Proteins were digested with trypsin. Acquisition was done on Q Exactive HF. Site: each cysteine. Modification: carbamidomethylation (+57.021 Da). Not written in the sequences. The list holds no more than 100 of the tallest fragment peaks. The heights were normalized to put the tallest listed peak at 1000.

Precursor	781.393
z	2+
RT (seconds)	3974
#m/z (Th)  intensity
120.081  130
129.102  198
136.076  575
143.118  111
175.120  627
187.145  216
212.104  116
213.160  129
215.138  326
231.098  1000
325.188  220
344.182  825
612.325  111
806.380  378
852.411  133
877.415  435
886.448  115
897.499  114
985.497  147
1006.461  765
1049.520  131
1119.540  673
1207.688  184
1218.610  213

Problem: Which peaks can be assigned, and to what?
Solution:
y1	175.120
y7	806.380
y8	877.415
y9	1006.461
y10	1119.540
y11	1218.610
b2	231.098
b3	344.182
int(LV)	213.160
imm(F)	120.081

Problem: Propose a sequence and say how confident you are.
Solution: TELVIEAGNFPTDR
Confidence in the match: 99%

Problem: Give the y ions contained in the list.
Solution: y1, y7, y8, y9, y10 and y11.

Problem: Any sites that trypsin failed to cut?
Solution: Missed cleavages: none.

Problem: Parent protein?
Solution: Kynureninase (PWF71_14335, A0AAJ6AMB6, Microbacterium maritypicum), residues 123 to 136; it is shared, with other genes numbering 3.